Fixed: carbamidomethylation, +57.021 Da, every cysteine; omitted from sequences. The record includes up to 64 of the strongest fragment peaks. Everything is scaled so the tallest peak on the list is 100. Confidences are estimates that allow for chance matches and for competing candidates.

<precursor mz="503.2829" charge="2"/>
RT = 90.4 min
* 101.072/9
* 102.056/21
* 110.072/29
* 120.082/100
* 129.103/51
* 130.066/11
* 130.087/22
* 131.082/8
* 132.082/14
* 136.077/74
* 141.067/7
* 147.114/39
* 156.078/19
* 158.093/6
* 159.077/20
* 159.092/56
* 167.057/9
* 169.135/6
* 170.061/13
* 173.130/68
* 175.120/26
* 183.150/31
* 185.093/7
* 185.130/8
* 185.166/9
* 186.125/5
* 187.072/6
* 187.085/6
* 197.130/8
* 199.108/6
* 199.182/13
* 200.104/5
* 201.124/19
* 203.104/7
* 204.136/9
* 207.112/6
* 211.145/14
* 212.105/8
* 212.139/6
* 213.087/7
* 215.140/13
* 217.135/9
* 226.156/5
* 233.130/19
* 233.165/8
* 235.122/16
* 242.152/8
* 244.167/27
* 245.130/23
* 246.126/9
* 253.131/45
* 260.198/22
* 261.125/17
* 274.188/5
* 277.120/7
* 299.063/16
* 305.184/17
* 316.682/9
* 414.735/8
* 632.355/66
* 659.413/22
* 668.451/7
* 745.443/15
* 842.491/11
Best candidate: YPLPNFVR (confidence 0.99)
PTMs: none; Molecular formula: C49H72N12O11; Theoretical neutral mass: 1004.5444 Da; Matched intensity: 29%; Source protein: SNARE-binding exocyst subunit (SEC6, Q5A7K3)
Fragment ions:
- 175.120: y1+
- 274.188: y2+
- 632.355: y5+
- 316.682: y5++
- 745.443: y6+
- 842.491: y7+
- 261.125: b2+
- 158.093: y1-NH3+
- 233.130: a2+
- 120.082: imm(F)
- 136.077: imm(Y)

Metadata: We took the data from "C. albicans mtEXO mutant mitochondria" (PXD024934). The specimen is from Candida albicans. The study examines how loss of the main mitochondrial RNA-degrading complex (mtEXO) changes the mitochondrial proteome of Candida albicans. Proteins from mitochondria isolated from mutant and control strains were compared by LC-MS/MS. Experimental condition: material: isolated mitochondria; extract: FASP trypsin digest. Enzyme: trypsin. The instrument was LTQ Orbitrap Elite, and the fragmentation method was HCD.